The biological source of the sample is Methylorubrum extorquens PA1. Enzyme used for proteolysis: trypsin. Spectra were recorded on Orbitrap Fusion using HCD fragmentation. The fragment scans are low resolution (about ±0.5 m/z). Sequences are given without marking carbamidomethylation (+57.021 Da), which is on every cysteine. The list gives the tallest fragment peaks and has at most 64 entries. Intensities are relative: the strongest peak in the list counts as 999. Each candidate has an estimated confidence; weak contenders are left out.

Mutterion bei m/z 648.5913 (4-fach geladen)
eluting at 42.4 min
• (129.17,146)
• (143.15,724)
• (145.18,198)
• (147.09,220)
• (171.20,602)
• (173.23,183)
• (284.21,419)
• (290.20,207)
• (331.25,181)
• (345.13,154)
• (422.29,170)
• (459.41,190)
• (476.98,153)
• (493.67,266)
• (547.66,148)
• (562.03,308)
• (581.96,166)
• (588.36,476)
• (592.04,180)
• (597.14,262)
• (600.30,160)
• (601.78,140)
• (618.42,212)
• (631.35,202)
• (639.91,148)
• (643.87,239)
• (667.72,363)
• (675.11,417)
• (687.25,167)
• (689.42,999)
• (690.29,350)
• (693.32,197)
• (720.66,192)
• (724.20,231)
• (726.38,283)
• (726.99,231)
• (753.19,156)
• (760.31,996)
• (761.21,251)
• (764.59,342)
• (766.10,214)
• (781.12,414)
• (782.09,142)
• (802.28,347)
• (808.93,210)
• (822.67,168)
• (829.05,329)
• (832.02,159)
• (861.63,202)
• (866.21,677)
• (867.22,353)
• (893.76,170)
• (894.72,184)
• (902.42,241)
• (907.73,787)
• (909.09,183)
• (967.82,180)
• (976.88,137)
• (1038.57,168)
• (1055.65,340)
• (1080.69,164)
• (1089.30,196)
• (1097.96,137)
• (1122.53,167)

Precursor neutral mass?
The value is 2590.336 Da, the product of (m/z − 1.00728) and 4.

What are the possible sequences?
AVLLTAAAQRHEAGEPDTATEQALK [99%]

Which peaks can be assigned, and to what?
143.15 a2, 147.09 y1, 171.20 b2, 284.21 b3, 331.25 y3, 459.41 y4, 588.36 y5, 601.78 y11++, 631.35 b12++, 675.11 y19+++, 689.42 y6, 690.29 y6 isotope, 760.31 y7 or b15++, 808.93 b16++, 861.63 y8, 866.21 b17++, 907.73 b18-H2O++, 1038.57 y20-H2O++, 1097.96 y21++

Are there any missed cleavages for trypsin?
1 skipped, after R10.